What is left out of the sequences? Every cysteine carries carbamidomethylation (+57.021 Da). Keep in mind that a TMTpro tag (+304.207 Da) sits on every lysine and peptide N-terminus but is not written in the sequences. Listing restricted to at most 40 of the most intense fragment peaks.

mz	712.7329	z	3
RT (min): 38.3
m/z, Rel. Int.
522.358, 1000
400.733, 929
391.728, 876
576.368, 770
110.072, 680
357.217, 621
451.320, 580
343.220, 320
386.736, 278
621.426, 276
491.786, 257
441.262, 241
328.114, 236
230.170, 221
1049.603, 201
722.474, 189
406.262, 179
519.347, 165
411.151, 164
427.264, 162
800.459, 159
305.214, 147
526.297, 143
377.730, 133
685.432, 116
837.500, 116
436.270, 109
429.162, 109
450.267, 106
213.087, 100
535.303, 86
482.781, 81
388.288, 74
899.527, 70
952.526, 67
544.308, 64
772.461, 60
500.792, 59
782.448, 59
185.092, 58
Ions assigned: 451.320: y1 +K | 522.358: y2 +A | 621.426: y3 +V | 722.474: y4 +T | 837.500: y5 +D | 952.526: y6 +D | 406.262: b1 +T | 519.347: b2 +I | 576.368: b3 +G | 357.217: b4(2+) +H | 800.459: b5 +S | 400.733: b5(2+) | 899.527: b6 +V | 450.267: b6(2+) | 500.792: b7(2+) +T | 544.308: b8(2+) +S | 782.448: b5-H2O | 391.728: b5-H2O(2+) | 441.262: b6-H2O(2+) | 491.786: b7-H2O(2+) | 535.303: b8-H2O(2+) | 772.461: a5 | 185.092: int(SP) | 213.087: int(PD) | 328.114: int(PDD) | 429.162: int(PDDT) | 110.072: immonium H | 305.214: tag ion
First choice: TIGHSVTSPDDTVAK [near certain, 99%]
Modifications: only the fixed ones
Molecular formula: C80[13C]14H156N20[15N]4O31
Monoisotopic mass: 2135.1719 Da
Error: +2.3 ppm
Observed mass: 2135.177 Da
Residues whose order the peaks leave open: none

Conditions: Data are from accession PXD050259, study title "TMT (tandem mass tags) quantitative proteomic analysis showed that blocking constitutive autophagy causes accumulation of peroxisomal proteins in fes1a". In terms of species, the sample is from Arabidopsis thaliana. Recorded for this sample: material: seedlings; medium: MS solid medium. Cleavage enzyme: trypsin. The peptide ions were fragmented by HCD; the mass spectrometer was Q Exactive HF.